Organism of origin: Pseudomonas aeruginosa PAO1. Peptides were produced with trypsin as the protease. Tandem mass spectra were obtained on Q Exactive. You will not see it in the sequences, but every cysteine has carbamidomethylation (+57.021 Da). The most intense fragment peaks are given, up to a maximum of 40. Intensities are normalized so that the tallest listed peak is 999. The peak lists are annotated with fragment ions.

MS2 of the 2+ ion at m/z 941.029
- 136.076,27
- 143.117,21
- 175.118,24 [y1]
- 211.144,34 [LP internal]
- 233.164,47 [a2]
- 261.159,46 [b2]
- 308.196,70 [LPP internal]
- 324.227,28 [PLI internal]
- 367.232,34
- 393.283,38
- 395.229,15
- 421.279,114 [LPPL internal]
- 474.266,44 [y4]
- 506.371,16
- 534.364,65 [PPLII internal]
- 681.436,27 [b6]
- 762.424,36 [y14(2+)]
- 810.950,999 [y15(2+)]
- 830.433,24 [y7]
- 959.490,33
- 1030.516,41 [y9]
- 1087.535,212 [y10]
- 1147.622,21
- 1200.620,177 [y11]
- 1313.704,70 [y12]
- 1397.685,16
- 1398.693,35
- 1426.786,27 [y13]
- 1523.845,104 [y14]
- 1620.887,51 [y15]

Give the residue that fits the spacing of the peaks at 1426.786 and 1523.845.
Here the gap is 97.059, a match for proline (P) with its residue mass of 97.053.

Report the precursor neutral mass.
First m/z − 1.00728, then × 2: 1880.043 Da.

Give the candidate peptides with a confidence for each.
  FLPPLIIGAEQIDEVAR, probability 99%